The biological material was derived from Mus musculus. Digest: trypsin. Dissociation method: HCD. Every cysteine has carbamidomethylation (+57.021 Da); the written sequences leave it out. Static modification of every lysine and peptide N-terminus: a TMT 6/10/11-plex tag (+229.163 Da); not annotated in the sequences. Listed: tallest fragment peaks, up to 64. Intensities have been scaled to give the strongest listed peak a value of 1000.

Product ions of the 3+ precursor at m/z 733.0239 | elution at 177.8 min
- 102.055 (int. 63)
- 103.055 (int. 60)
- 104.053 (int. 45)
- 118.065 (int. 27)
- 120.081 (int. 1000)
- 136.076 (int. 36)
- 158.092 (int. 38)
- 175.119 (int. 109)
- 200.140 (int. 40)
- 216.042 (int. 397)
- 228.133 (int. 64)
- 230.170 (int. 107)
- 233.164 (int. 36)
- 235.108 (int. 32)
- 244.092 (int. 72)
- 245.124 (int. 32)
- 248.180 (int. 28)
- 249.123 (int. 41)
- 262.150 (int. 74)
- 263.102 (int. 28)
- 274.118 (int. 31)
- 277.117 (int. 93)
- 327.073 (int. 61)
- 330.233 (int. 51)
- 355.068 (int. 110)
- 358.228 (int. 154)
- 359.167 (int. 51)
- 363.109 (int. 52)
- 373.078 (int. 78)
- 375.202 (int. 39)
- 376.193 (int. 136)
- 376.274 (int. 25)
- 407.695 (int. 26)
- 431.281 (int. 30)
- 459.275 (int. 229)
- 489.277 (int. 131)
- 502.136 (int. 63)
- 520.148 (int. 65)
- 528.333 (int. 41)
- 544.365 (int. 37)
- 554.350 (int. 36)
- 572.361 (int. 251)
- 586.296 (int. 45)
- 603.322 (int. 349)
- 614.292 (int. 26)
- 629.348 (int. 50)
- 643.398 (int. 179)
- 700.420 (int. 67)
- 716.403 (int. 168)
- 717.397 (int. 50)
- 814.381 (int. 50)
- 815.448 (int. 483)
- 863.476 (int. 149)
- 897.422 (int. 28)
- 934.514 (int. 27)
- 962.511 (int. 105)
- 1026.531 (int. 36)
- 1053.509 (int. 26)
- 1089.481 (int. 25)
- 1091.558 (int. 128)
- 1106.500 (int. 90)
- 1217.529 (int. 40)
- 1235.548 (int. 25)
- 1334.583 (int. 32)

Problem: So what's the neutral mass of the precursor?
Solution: It comes to 2196.050 Da, via (m/z − 1.00728) × 3.

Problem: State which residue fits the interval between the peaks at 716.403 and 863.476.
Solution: Spacing 147.073 -> phenylalanine (F), residue mass 147.068.

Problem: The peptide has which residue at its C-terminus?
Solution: Arginine, written R.

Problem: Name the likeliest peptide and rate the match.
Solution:
#1 QTIAGDFEY(ph)FLNLNSR (99%)

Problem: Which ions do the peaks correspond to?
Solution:
- 120.081: immonium F
- 815.448: b6
- 216.042: immonium Y(ph)
- 603.322: y5
- 572.361: b3
- 459.275: b2
- 643.398: b4
- 716.403: y6
- 358.228: b1
- 863.476: y7
- 376.193: y3
- 489.277: y4
- 1091.558: b8
- 355.068: int EY(ph)-H2O
- 175.119: y1
- 230.170: cleaved tag
- 962.511: b7
- 277.117: int FE
- 1106.500: y8
- 373.078: int EY(ph)
- 262.150: y2
- 244.092: int AGD
- 700.420: b5
- 520.148: int FEY(ph)
- 228.133: int LN
- 102.055: immonium E
- 502.136: int FEY(ph)-H2O
- 359.167: y3-NH3
- 330.233: a1
- 586.296: y5-NH3
- 249.123: int FE-CO
- 1217.529: y9-H2O
- 200.140: int LN-CO
- 375.202: int FLN
- 158.092: y1-NH3
- 544.365: a3
- 554.350: b3-H2O
- 136.076: immonium Y
- 1334.583: b9
- 245.124: y2-NH3
- 235.108: int DF-CO
- 431.281: a2
- 263.102: int DF
- 934.514: a7
- 1235.548: y9
- 1089.481: y8-NH3